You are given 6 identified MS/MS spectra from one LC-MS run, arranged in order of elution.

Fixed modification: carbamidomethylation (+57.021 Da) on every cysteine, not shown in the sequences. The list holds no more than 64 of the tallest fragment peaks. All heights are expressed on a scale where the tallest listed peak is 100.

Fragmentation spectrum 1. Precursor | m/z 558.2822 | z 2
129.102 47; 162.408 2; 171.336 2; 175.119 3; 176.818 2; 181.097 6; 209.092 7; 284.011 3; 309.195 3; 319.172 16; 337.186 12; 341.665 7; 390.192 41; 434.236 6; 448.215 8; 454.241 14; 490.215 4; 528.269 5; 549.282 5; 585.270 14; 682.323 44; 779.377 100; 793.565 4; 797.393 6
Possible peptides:
  [-17.0265]-QPKPPHEGSR: 0.99
What each peak is: y1 175.119, a2 181.097, b2 209.092, a3 309.195, y3 319.172, b3 337.186, y6 2+ 341.665, y7 2+ 390.192, b4 434.236, y4 448.215, y8 2+ 454.241, prec-H2O 2+ 549.282, y5 585.270, y6 682.323, y7 779.377, b7 797.393

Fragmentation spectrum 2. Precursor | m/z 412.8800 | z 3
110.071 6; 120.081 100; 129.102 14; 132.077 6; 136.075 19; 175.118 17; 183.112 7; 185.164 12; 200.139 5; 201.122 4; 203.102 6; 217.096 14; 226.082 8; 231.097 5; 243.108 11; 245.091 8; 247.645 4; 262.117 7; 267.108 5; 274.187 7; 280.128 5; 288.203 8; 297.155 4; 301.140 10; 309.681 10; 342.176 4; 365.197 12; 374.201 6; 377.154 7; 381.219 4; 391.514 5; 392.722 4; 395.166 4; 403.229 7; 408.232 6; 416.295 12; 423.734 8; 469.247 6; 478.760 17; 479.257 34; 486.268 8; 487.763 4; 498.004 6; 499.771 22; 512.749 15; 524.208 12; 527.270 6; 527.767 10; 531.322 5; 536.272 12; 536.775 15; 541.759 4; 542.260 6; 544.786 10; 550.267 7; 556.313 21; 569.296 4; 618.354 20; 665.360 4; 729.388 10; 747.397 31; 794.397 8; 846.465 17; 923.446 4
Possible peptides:
  FNQVESDKLR as its M+1 isotope: 0.85
What each peak is: imm(F) 120.081, y1 175.118, y3-NH3 2+ 200.139, NQ internal 243.108, b2-NH3 245.091, b2 262.117, y2 288.203, y5 2+ 309.681, NQV internal 342.176, y6-H2O 2+ 365.197, y6 2+ 374.201, y3 416.295, y7 2+ 423.734, y8-H2O 2+ 478.760, y8-NH3 2+ 479.257, y8 2+ 487.763, y4 531.322, y9-NH3 2+ 536.272, y9-NH3 2+ isotope 536.775, y9 2+ 544.786, y5 618.354, y6-H2O 729.388, y6 747.397, y7 846.465

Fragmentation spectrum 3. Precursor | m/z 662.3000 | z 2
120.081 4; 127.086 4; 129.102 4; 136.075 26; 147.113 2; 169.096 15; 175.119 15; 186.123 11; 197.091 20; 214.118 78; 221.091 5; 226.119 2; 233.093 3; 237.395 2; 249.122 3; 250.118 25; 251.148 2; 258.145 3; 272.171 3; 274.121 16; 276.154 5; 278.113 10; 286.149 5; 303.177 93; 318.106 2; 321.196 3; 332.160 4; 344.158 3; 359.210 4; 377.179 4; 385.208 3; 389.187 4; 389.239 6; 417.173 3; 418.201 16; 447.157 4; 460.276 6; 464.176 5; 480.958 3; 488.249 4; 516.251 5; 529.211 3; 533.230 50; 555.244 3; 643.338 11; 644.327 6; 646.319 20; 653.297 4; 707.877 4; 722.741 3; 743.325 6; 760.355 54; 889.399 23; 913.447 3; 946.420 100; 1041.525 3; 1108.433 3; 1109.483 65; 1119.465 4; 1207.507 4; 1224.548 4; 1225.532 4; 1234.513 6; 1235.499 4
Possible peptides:
  VNYGENIDDQR as its M+1 isotope: 0.90
What each peak is: imm(Y) 136.075, y1 175.119, a2 186.123, b2-NH3 197.091, b2 214.118, YG internal 221.091, NY-CO internal 250.118, NY internal 278.113, y2-NH3 286.149, y2 303.177, b3 377.179, b4-NH3 417.173, y3 418.201, NYGE internal 464.176, y4 533.230, y9 2+ 555.244, y5 646.319, y6-NH3 743.325, y6 760.355, y7 889.399, y8 946.420, y9 1109.483

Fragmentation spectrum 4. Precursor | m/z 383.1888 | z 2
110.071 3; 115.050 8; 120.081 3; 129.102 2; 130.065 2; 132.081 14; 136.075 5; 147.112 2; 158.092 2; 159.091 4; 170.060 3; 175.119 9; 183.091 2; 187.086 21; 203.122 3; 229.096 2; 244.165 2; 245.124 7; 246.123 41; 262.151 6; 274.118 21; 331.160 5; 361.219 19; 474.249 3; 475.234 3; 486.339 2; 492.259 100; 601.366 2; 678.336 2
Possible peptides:
  SWMVSR: 0.99
What each peak is: y1-NH3 158.092, imm(W) 159.091, y1 175.119, y2-NH3 245.124, a2 246.123, y2 262.151, b2 274.118, y5-NH3 2+ 331.160, y3 361.219, y4-H2O 474.249, y4-NH3 475.234, y4 492.259, y5 678.336

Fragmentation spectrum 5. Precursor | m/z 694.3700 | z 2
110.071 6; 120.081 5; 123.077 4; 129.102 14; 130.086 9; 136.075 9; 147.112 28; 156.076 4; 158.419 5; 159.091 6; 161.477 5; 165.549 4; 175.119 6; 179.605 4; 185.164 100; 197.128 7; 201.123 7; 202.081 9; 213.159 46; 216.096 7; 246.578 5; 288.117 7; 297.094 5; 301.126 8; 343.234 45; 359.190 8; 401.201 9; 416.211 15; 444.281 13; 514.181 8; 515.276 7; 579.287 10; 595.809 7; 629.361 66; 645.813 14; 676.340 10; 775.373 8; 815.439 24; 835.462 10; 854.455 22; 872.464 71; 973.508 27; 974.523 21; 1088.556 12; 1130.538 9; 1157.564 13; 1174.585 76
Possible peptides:
  VLSNTGWGQTPVK as its M+1 isotope: 0.90
What each peak is: y1-H2O 129.102, y1-NH3 130.086, y1 147.112, imm(W) 159.091, a2 185.164, PV internal 197.128, LS internal 201.123, SN internal 202.081, b2 213.159, NT internal 216.096, y3 343.234, LSNT internal 416.211, y4 444.281, b5 515.276, y11-NH3 2+ 579.287, y6 629.361, y7 815.439, y8-H2O 854.455, y8 872.464, y9 973.508, y11-NH3 1157.564, y11 1174.585

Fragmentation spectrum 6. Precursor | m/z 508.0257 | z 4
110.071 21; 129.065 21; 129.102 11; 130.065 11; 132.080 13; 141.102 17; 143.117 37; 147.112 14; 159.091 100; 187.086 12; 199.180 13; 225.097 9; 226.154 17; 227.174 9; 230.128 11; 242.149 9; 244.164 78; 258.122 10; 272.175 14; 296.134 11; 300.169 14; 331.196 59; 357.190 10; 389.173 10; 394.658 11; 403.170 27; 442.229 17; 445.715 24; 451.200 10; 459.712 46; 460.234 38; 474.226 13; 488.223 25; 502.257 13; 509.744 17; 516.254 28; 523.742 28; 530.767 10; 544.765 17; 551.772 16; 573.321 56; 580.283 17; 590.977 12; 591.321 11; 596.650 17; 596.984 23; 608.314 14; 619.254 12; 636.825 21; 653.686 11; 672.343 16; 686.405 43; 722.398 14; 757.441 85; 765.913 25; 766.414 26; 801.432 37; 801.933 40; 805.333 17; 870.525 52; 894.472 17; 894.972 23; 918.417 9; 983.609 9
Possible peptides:
  AGLWASHADHLLALLESPK: 0.99
What each peak is: imm(H) 110.071, b2 129.065, y1-H2O 129.102, y1 147.112, imm(W) 159.091, LL-CO internal 199.180, SH internal 225.097, y2-H2O 226.154, LL internal 227.174, WA-CO internal 230.128, b3 242.149, y2 244.164, WA internal 258.122, LW-CO internal 272.175, ASH internal 296.134, LW internal 300.169, y3 331.196, GLW internal 357.190, y4-H2O 442.229, y4 460.234, b10 2+ 523.742, y5 573.321, b11 2+ 580.283, y16 3+ 596.650, y16 3+ isotope 596.984, b12 2+ 636.825, b13 2+ 672.343, y6 686.405, y13 2+ 722.398, y7 757.441, y14 2+ 765.913, y14 2+ isotope 766.414, y15 2+ 801.432, y15 2+ isotope 801.933, y8 870.525, y16 2+ 894.472, y16 2+ isotope 894.972, y9 983.609

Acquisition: Sample organism: Homo sapiens. Protease for the digest: trypsin. Fragmentation used: HCD.